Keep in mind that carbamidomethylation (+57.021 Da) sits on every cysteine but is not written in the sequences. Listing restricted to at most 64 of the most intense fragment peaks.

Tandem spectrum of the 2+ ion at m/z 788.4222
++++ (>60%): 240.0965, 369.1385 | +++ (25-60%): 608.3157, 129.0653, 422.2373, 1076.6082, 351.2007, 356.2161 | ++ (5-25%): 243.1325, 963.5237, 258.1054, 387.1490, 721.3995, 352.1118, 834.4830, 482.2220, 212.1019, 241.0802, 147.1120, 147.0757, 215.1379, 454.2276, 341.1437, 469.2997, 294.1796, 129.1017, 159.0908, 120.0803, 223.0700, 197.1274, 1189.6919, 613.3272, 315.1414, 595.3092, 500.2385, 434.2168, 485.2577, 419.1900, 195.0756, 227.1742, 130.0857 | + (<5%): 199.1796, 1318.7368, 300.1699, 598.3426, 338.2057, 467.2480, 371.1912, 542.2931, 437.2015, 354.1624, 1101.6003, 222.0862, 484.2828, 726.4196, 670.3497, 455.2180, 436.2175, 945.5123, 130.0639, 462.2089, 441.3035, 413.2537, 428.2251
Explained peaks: 147.11 y_1 | 294.18 y_2 | 351.20 y_3 | 422.24 y_4 | 608.32 y_5 | 721.40 y_6 | 834.48 y_7 | 963.52 y_8 | 1076.61 y_9 | 1189.69 y_10 | 1318.74 y_11 | 258.11 b_2 | 387.15 b_3 | 129.10 y_1-H2O | 130.09 y_1-NH3 | 945.51 y_8-H2O | 240.10 b_2-H2O | 241.08 b_2-NH3 | 369.14 b_3-H2O | 482.22 b_4-H2O | 595.31 b_5-H2O | 129.07 int. AG | 199.18 int. IL-CO | 215.14 int. EI-CO | 227.17 int. IL | 243.13 int. EI | 300.17 int. IW | 315.14 int. WAG | 338.21 int. EIL-H2O | 356.22 int. EIL | 371.19 int. QEI | 413.25 int. LIW | 428.23 int. IWAG | 462.21 int. WAGF | 469.30 int. ILEL | 485.26 int. EILE | 542.29 int. ELIW | 120.08 imm(F) | 159.09 imm(W)
Putative peptide: EQEILELIWAGFK
Match probability: 0.99
Other possibilities: none
Chemical formula: C75H114N16O21
Explained intensity: 81%
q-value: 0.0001
Organism: Nitrospira moscoviensis
Measured neutral mass: 1574.830 Da
Residues whose order the peaks leave open: E1-Q2

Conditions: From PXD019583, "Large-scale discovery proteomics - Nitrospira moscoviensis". Sampled organism(s): Nitrospira moscoviensis. Experimental condition: run type: fraction series; strain: M-1; genome: NZ_CP011801.1; material: cells; medium: NOB mineral salts medium with nitrite; setting: membrane bioreactor, steady state; extract: soluble protein fraction, high pH reversed-phase fractionated; fraction: high pH fraction 7. Enzyme: trypsin. What were the spectra measured on? Q Exactive.